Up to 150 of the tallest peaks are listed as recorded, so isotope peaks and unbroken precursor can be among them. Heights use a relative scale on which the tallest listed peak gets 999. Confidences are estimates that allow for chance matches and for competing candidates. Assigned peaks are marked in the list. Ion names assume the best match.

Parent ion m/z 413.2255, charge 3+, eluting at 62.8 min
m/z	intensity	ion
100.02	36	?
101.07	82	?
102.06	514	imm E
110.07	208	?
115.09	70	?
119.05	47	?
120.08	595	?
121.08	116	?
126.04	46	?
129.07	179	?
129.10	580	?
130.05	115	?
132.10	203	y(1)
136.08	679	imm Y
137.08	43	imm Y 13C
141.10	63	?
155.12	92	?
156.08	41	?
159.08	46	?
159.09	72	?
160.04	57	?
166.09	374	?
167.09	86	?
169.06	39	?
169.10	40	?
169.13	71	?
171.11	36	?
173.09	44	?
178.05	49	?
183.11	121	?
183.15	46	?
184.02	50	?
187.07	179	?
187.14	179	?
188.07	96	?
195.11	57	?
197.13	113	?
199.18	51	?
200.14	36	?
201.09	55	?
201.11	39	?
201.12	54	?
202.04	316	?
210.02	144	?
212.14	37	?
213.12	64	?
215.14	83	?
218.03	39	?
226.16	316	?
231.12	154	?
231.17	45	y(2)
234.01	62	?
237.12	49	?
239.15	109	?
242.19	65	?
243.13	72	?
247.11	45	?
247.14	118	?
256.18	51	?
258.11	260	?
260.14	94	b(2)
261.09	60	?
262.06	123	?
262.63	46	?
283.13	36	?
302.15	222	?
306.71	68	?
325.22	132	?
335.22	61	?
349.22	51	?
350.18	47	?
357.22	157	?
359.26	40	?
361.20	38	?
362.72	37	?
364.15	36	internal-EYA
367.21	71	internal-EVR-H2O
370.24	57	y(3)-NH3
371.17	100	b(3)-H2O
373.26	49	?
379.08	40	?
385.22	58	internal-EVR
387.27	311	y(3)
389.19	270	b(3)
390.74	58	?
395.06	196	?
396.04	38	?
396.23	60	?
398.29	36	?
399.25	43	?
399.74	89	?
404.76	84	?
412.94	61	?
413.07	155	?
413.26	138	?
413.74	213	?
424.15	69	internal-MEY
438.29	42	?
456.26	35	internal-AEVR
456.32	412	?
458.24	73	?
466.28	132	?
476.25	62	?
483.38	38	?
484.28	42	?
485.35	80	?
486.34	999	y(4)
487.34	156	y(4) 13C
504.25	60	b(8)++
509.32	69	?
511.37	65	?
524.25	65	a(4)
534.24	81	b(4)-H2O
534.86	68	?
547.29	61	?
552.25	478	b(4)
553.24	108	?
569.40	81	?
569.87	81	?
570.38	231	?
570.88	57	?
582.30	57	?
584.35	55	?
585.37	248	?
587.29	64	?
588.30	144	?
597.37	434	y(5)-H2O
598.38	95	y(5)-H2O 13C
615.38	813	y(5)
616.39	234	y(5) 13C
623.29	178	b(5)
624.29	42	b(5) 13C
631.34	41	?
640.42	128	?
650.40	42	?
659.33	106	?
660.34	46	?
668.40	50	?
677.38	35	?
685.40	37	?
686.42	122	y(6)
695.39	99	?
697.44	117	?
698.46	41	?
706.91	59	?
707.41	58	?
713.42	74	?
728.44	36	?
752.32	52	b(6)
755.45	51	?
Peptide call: KMEYAEVRVL
Match probability: 99%
PTMs: none; Formula: C55H92N14O16S; Monoisotopic mass: 1236.6536 Da; From protein: Geranylgeranyl transferase type-2 subunit alpha (RABGGTA, Q92696); Protein positions: 437-446; Precursor neutral mass: 1236.655 Da; Order taken from the database: K1-M2
Probable second peptide in the scan: AGEIPKVL (2+), giving b(2) 129.07, b(3) 258.11, y(3) 359.26, y(4) 456.32, y(5) 569.40

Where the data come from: The biological material was derived from Homo sapiens. Conditions of this sample: material: prefrontal cortex, sarkosyl-insoluble filament extract; clinical group: FTLD-TDP type C; extract: sarkosyl-insoluble, chymotrypsin digest; fraction: 3. The digest was prepared with chymotrypsin. The measurements used Q Exactive Plus as the mass spectrometer and HCD for fragmentation.